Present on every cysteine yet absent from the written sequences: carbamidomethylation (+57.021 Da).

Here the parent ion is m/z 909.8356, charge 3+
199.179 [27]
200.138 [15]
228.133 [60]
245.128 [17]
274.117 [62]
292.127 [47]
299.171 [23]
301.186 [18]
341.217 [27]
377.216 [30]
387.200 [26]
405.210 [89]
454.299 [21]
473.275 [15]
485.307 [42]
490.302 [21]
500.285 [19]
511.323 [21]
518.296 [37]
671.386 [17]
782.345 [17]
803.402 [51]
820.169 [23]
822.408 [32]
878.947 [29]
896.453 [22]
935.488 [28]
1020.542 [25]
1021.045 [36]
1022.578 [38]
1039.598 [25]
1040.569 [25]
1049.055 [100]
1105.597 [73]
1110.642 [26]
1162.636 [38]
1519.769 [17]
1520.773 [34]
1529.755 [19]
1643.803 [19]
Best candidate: GSFLILGGLLLNCCVAGALMRPIGPK
Confidence: very high, 99%
Modifications: only the fixed ones
Monoisotopic mass: 2726.4798 Da
Error: +1.9 ppm
Backbone bonds with an ion: 13 of 25
Protein: Monocarboxylate transporter 1 (SLC16A1, P53985)
Taxon: Homo sapiens
Measured neutral mass: 2726.485 Da
Residues whose order the peaks leave open: G1-F3, G8-L9, C13-V15, G17-R21, P22-I23, G24-K26
Assignments:
200.138	int(LN-CO)
228.133	int(LN)
245.128	int(LM)
274.117	b3-H2O
292.127	b3
299.171	int(VAGA)
301.186	y3
341.217	int(LLN)
377.216	a4
387.200	b4-H2O
405.210	b4
454.299	int(LLLN)
490.302	a5
500.285	b5-H2O
511.323	y5
518.296	b5
822.408	y15^2
878.947	y16^2
935.488	y17^2
1020.542	y19^2
1021.045	y19^2 isotope
1022.578	y10-NH3
1039.598	y10
1049.055	y20^2
1105.597	y21^2
1110.642	y11
1529.755	y14
1643.803	y15

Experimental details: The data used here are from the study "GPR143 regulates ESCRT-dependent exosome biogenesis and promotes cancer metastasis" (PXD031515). The sample under study is from Homo sapiens. Spectra were acquired on Q Exactive.